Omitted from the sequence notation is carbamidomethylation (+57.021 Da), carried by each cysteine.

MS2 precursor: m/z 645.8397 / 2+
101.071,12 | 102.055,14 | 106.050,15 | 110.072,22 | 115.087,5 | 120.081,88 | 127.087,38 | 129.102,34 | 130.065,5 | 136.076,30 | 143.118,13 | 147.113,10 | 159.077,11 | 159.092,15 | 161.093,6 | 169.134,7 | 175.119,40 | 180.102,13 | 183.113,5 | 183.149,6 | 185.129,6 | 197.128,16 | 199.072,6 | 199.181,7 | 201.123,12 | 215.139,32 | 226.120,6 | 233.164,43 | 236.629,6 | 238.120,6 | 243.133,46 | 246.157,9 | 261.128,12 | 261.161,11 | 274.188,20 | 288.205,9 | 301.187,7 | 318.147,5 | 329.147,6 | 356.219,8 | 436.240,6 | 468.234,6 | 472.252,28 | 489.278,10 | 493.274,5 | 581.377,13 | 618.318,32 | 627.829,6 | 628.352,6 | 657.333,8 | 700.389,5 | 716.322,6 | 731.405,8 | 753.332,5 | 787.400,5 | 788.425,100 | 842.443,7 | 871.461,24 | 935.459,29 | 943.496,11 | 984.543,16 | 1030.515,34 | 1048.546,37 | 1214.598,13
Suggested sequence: LELM(ox)GIENSLR
Confidence: near certain
Lower-ranked matches: none found
Elemental formula: C54H95N15O19S
Calculated monoisotopic mass: 1289.6649 Da
Mass error: -0.1 ppm
Backbone bonds with an ion: 8 of 10
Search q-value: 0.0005
Protein: Exopolyphosphatase (ppx, Q9S605)
Location: 202-212
Species: Pseudomonas aeruginosa
Neutral mass: 1289.665 Da
Residues the ladder does not order: L1-E2, N8-S9
Ions assigned: Imm-E = 102.055, y_1 = 175.119, a_2 = 215.139, b_2 = 243.133, y_2 = 288.205, internal-LM(ox)G = 318.147, b_3 = 356.219, y_8 2+ = 468.234, y_4-NH3 = 472.252, y_4 = 489.278, y_5 = 618.318, y_6 = 731.405, y_7 = 788.425, y_8-CH4SO = 871.461, y_8 = 935.459, y_9-CH4SO = 984.543, y_9 = 1048.546

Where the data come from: The sample under study is from Pseudomonas aeruginosa BWHPSA046. Sample conditions: strain: PAO1; material: total cell lysate; extract: streptavidin enrichment of desthiobiotin-clicked proteins. The digestion used trypsin. Source instrument: Q Exactive Plus. The software merged each recognised isotope cluster into one peak at charge 1.